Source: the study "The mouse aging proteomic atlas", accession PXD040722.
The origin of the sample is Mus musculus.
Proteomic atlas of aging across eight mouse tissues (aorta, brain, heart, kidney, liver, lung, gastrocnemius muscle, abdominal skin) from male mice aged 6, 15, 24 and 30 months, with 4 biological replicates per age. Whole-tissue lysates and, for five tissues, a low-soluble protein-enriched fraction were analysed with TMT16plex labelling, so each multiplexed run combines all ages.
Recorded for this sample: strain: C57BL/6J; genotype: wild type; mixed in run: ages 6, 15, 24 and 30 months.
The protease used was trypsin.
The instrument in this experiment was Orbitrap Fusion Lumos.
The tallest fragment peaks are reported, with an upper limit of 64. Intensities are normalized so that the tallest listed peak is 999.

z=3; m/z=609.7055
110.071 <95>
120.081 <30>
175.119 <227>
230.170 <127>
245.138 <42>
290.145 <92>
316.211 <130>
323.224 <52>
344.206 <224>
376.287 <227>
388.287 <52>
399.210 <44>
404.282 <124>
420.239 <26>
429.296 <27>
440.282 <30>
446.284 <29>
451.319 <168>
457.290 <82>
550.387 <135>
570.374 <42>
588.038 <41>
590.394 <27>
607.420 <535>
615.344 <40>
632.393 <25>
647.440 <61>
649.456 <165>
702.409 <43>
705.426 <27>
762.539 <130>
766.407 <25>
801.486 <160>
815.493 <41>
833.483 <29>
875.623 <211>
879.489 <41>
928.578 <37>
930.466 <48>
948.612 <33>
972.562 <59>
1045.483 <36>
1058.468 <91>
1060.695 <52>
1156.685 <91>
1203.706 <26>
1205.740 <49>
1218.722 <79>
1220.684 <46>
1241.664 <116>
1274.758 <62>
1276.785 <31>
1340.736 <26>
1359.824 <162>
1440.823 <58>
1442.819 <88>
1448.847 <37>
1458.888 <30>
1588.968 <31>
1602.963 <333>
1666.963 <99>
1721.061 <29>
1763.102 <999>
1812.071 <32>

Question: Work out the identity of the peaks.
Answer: 175.119 -> y1, 376.287 -> a1, 404.282 -> b1, 590.394 -> y2-NH3, 607.420 -> y2, 702.409 -> b5-CH4SO, 705.426 -> y3-NH3, 766.407 -> b5, 815.493 -> b6-CH4SO, 879.489 -> b6, 928.578 -> b7-CH4SO, 948.612 -> y5, 1156.685 -> b9-CH4SO, 1205.740 -> y8, 1220.684 -> b9, 1276.785 -> y9, 1359.824 -> y10-CH4SO

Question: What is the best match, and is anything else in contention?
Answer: [TMTpro]-VM[Oxidation]AGSLLLDK[TMTpro]R
Est. probability: 0.99

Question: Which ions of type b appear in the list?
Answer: b1, b5, b6 and b9.

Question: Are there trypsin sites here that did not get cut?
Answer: Missed cleavage count: 1; located after K10.

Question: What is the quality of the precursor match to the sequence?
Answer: Calculated m/z 609.7054 implies an error of +0.1 ppm.